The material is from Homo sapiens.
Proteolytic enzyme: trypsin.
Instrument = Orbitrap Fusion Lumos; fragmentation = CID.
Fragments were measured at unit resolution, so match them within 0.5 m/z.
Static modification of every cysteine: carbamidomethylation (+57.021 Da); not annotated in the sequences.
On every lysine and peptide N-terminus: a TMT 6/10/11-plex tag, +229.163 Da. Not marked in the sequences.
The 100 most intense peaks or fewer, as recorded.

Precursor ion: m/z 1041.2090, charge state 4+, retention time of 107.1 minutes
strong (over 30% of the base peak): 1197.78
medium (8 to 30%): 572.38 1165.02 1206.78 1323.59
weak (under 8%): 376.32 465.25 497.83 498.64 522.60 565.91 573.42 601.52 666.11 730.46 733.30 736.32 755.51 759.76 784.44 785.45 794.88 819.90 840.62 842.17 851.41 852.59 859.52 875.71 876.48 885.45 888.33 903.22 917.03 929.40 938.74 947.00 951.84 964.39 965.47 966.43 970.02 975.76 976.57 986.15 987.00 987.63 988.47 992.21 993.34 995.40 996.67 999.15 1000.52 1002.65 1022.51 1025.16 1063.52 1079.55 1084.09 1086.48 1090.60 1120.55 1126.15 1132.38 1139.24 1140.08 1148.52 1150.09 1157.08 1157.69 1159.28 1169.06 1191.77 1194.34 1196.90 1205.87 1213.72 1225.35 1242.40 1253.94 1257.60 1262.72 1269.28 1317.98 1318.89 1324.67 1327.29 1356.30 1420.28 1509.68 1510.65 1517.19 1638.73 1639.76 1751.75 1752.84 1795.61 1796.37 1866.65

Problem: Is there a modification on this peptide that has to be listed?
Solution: Yes, it has phosphorylation on S15 and phosphorylation on S16.

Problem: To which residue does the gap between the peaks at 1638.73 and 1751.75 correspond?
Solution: Delta = 113.02; match: leucine or isoleucine (L/I) (residue mass 113.08).

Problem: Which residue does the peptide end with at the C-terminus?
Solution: Lysine, written K.

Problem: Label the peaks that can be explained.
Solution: y1 = 376.32 | y3 = 572.38 | y6(2+) = 565.91 | y7(2+) = 601.52 | y9(2+) = 730.46 | y11(2+) = 859.52 | y14(2+) = 1084.09 | y15(2+) = 1148.52 | y17(2+) = 1262.72 | b6 = 964.39 | b7 = 1079.55 | b9 = 1323.59 | b10 = 1509.68 | b11 = 1638.73 | b12 = 1751.75 | y17-H3PO4(2+) = 1213.72 | b25-H3PO4(3+) or b16(2+) = 1165.02 | y16-NH3(2+) or b25(3+) = 1197.78 | y3 iso1 = 573.42 | b6 iso1 = 965.47 | b9 iso1 = 1324.67 | b10 iso1 = 1510.65 | b11 iso1 = 1639.76 | b12 iso1 = 1752.84

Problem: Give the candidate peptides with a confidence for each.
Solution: VFEMDIDDEWELDES[+79.9663]S[+79.9663]DEEEEASNKPVK (confident)

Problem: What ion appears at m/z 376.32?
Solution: For m/z 376.32, the assignment is y1: the last residue (K), charge 1+.

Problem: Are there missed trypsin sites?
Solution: No missed cleavages.

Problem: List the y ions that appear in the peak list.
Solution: y1, y3, y6, y7, y9, y11, y14, y15 and y17.